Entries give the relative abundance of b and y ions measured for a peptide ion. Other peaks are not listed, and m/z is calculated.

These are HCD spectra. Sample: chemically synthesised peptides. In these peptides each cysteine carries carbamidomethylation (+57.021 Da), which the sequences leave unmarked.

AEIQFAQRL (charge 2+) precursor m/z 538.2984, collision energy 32
132.102|1 y1+
201.087|61 b2+
288.203|9 y2+
314.171|10 b3+
381.716|2 y6++
416.262|14 y3+
438.259|2 y7++
442.230|3 b4+
487.299|43 y4+
634.367|100 y5+
762.426|76 y6+
875.510|30 y7+
1004.552|1 y8+

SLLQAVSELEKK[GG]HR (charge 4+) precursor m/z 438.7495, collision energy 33
175.119|13 y1+
201.123|17 b2+
312.178|13 y2+
314.207|7 b3+
341.709|8 y4++
380.876|2 y8+++
406.230|7 y5++
442.266|8 b4+
462.772|31 y6++
513.303|13 b5+
527.294|15 y7++
554.316|21 y3+
570.810|100 y8++
620.344|18 y9++
655.862|29 y10++
682.411|20 y4+
719.892|4 y11++
720.906|2 b12++
776.434|2 y12++
811.453|20 y5+
924.537|10 y6+
1053.580|2 y7+
1140.612|5 y8+

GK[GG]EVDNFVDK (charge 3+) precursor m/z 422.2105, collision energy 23
147.113|20 y1+
215.108|9 b3++
254.642|13 y4++
262.140|45 y2+
264.642|3 b4++
300.167|21 b2+
311.663|6 y5++
322.156|11 b5++
361.208|86 y3+
369.177|5 y6++
379.177|6 b6++
418.711|3 y7++
429.209|84 b3+
452.712|4 b7++
508.277|56 y4+
528.278|15 b4+
604.301|12 y9++
622.320|39 y5+
643.305|24 b5+
737.346|100 y6+
757.348|29 b6+
836.415|12 y7+
904.416|6 b7+
965.457|4 y8+

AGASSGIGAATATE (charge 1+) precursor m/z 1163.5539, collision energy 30
249.108|24 y2+
287.135|15 b4+
421.193|28 y4+
431.188|62 b6+
492.230|16 y5+
544.273|85 b7+
601.294|45 b8+
620.289|27 y7+
672.331|100 b9+
743.368|66 b10+
844.416|45 b11+
915.453|23 b12+

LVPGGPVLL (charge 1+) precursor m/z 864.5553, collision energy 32
213.160|2 b2+
245.186|3 y2+
310.213|5 b3+
367.234|5 b4+
424.255|6 b5+
441.307|9 y4+
498.329|4 y5+
521.308|56 b6+
620.377|3 b7+
652.403|100 y7+
733.461|3 b8+
751.471|2 y8+

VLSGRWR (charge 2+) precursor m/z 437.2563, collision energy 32
175.119|100 y1+
213.160|62 b2+
257.161|5 b5++
287.664|10 y4++
331.180|32 y5++
361.198|22 y2+
387.722|90 y6++
513.314|35 b5+
661.353|100 y5+
699.394|15 b6+
774.437|32 y6+

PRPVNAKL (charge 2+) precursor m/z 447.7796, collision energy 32
132.102|7 y1+
254.161|12 b2+
260.197|20 y2+
282.666|5 b5++
318.185|4 b6++
331.234|2 y3+
351.214|3 b3+
382.232|6 b7++
450.282|32 b4+
564.325|82 b5+
635.362|100 b6+
641.398|2 y6+
763.457|18 b7+

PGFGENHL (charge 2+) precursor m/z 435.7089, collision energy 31
132.102|4 y1+
155.081|74 b2+
269.161|57 y2+
302.150|7 b3+
359.171|6 b4+
370.162|10 b7++
383.204|22 y3+
488.214|10 b5+
512.246|6 y4+
569.268|43 y5+
602.257|16 b6+
716.336|36 y6+
739.316|9 b7+
773.358|100 y7+

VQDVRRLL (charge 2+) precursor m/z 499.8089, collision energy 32
132.102|4 y1+
228.134|12 b2+
245.186|1 y2+
328.732|100 y5++
343.161|5 b3+
377.720|19 b6++
386.245|9 y6++
401.287|5 y3+
434.262|3 b7++
450.275|8 y7++
598.331|2 b5+
656.457|1 y5+
771.484|6 y6+

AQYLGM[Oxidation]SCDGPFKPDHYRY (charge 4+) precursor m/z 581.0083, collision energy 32
200.103|100 b2+
319.656|5 y4++
338.182|3 y2+
363.166|35 b3+
408.205|5 y9+++
425.696|16 y6++
427.212|8 y10+++
465.554|2 y11+++
476.250|5 b4+
489.743|15 y7++
501.246|10 y3+
533.272|12 b5+
547.909|5 y13+++
563.277|8 y8++
596.920|10 y14+++
611.804|20 y9++
615.928|12 y15+++
638.305|42 y4+
640.315|81 y10++
653.622|13 y16+++
697.828|45 y11++
707.977|9 y17+++
753.331|5 y5+
777.843|27 y12++
821.359|66 y13++
842.361|8 b15++
850.384|87 y6+
894.877|9 y14++
923.388|66 y15++
978.479|7 y7+
979.930|10 y16++
1279.622|5 y10+

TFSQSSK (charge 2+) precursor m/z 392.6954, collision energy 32
147.113|23 y1+
234.145|19 y2+
249.123|8 b2+
321.177|38 y3+
449.235|6 y4+
536.267|100 y5+
683.336|16 y6+